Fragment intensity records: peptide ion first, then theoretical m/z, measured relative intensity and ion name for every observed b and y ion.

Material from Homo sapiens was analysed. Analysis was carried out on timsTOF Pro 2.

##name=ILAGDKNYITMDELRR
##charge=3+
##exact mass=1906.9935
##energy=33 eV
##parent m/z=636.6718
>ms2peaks
    222.656/27 <y3++>
    227.175/51 <b2>
    287.177/68 <y4++>
    460.735/5 <y7++>
    517.277/26 <y8++>
    573.347/21 <y4>
    598.808/38 <y9++>
    655.830/51 <y10++>
    688.374/16 <y5>
    719.877/12 <y11++>
    805.901/30 <y13++>
    819.414/26 <y6>
    841.420/100 <y14++>
    897.962/41 <y15++>
    920.462/31 <y7>

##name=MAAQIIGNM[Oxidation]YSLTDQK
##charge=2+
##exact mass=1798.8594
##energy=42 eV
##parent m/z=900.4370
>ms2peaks
    402.181/90 <b4>
    628.349/90 <b6>
    854.425/59 <y7>
    1109.512/52 <b10>
    1172.525/32 <y10>
    1398.693/100 <y12>

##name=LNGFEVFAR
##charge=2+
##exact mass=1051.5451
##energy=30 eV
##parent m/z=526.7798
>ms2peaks
    228.134/22 <b2>
    285.156/2 <b3>
    393.224/33 <y3>
    492.293/27 <y4>
    621.336/45 <y5>
    660.335/28 <b6>
    768.404/28 <y6>
    807.404/19 <b7>
    825.425/100 <y7>
    939.468/47 <y8>

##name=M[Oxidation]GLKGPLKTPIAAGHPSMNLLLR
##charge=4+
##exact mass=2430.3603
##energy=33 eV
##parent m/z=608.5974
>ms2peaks
    288.203/40 <y2>
    318.148/56 <b3>
    401.287/44 <y3>
    421.252/25 <b8++>
    471.776/100 <b9++>
    472.273/22 <y8++>
    520.302/23 <b10++>
    600.317/42 <b6>
    628.414/25 <y5>
    640.351/72 <y12++>
    696.893/67 <y13++>
    713.401/66 <b7>
    745.419/86 <y14++>
    759.455/74 <y6>
    795.943/47 <y15++>
    841.496/31 <b8>
    846.487/57 <y7>
    916.532/57 <y17++>
    942.544/62 <b9>
    943.539/77 <y8>
    1080.598/31 <y9>

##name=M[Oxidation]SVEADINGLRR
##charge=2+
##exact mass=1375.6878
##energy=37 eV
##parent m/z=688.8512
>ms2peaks
    534.223/36 <b5>
    615.369/45 <y5>
    649.250/100 <b6>
    728.453/29 <y6>
    914.517/41 <y8>
    933.398/47 <b9>
    1043.559/69 <y9>
    1142.628/24 <y10>
    1202.583/32 <b11>

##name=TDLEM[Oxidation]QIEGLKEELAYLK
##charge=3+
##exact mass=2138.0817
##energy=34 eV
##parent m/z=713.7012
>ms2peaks
    330.166/37 <b3>
    459.209/20 <b4>
    494.297/7 <y4>
    497.284/39 <y8++>
    606.244/57 <b5>
    646.858/63 <y11++>
    702.340/100 <b12++>
    703.401/30 <y12++>
    767.430/28 <y13++>
    840.948/40 <y14++>
    847.387/27 <b7>
    865.467/44 <y7>
    905.469/51 <y15++>
    962.011/85 <y16++>
    976.429/29 <b8>
    993.562/20 <y8>
    1019.524/47 <y17++>
    1033.451/52 <b9>
    1163.667/22 <y10>
    1292.710/16 <y11>

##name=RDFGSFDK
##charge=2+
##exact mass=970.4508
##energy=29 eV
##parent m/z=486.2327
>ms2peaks
    262.140/30 <y2>
    272.135/57 <b2>
    409.208/47 <y3>
    476.225/13 <b4>
    496.240/21 <y4>
    553.262/100 <y5>
    563.257/43 <b5>
    700.330/23 <y6>
    710.326/43 <b6>
    825.353/59 <b7>

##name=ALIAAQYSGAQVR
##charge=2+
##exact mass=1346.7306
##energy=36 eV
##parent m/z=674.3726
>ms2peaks
    274.187/20 <y2>
    298.213/32 <b3>
    369.250/32 <b4>
    402.246/11 <y3>
    440.287/29 <b5>
    473.283/12 <y4>
    530.305/33 <y5>
    568.345/17 <b6>
    617.337/71 <y6>
    731.409/15 <b7>
    780.400/100 <y7>
    818.441/15 <b8>
    908.458/94 <y8>
    946.499/9 <b10>
    979.496/71 <y9>
    1050.533/63 <y10>
    1074.558/4 <b11>
    1163.617/11 <y11>

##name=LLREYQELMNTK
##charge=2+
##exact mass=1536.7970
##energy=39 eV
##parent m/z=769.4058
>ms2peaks
    362.203/34 <y3>
    383.277/47 <b3>
    493.244/69 <y4>
    512.319/100 <b4>
    606.328/33 <y5>
    675.382/37 <b5>
    735.371/31 <y6>
    803.441/57 <b6>
    863.429/31 <y7>
    932.484/45 <b7>
    1026.492/25 <y8>
    1045.568/27 <b8>
    1155.535/13 <y9>
    1176.608/16 <b9>
    1290.651/20 <b10>
    1391.699/28 <b11>

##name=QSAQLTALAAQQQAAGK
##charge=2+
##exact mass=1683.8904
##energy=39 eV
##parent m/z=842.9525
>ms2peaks
    287.135/57 <b3>
    415.194/48 <b4>
    474.267/41 <y5>
    629.325/58 <b6>
    700.362/54 <b7>
    730.384/41 <y7>
    801.421/66 <y8>
    813.446/66 <b8>
    872.458/45 <y9>
    884.484/100 <b9>
    955.521/51 <b10>
    985.543/59 <y10>
    1056.580/43 <y11>
    1157.627/53 <y12>
    1270.711/20 <y13>

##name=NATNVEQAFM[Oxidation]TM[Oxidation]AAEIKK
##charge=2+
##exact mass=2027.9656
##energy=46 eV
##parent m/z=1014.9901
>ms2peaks
    275.208/72 <y2>
    500.246/23 <b5>
    517.334/62 <y4>
    629.289/84 <b6>
    659.409/76 <y6>
    907.492/100 <y8>
    975.453/62 <b9>
    1054.527/48 <y9>
    1400.691/36 <y12>
    1529.734/87 <y13>

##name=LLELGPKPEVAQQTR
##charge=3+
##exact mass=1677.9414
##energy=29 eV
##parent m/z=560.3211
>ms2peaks
    227.175/22 <b2>
    276.167/23 <y2>
    356.218/39 <b3>
    404.225/15 <y3>
    464.746/27 <y8++>
    469.302/11 <b4>
    489.287/20 <b9++>
    532.284/9 <y4>
    577.320/21 <y10++>
    603.321/30 <y5>
    605.831/31 <y11++>
    662.373/32 <y12++>
    702.389/34 <y6>
    702.398/39 <b13++>
    726.894/100 <y13++>
    751.471/4 <b7>
    783.436/20 <y14++>
    831.432/12 <y7>
    928.485/14 <y8>
    977.567/20 <b9>
    1076.635/14 <b10>
    1210.654/17 <y11>

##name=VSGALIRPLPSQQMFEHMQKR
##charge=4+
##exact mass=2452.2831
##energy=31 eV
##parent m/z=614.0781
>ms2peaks
    303.214/71 <y2>
    414.711/89 <y6++>
    428.250/17 <b5>
    431.272/26 <y3>
    488.245/58 <y7++>
    553.765/49 <y8++>
    562.313/19 <y4>
    674.391/57 <b13++>
    681.824/64 <y10++>
    699.372/59 <y5>
    725.340/100 <y11++>
    773.866/50 <y12++>
    828.414/11 <y6>
    830.408/42 <y13++>
    878.935/88 <y14++>
    907.572/27 <b9>
    975.483/58 <y7>
    1106.523/50 <y8>
    1234.582/24 <y9>

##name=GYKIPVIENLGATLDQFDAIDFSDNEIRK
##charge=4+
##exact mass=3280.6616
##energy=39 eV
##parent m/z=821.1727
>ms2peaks
    462.271/75 <b4>
    507.785/83 <b9++>
    559.324/52 <b5>
    658.392/59 <b6>
    771.476/35 <b7>
    849.410/80 <y14++>
    861.442/35 <y7>
    900.519/44 <b8>
    906.924/80 <y15++>
    963.466/40 <y16++>
    1013.989/44 <y17++>
    1014.562/100 <b9>
    1078.019/78 <y19++>
    1236.622/60 <y10>
    1422.686/16 <y12>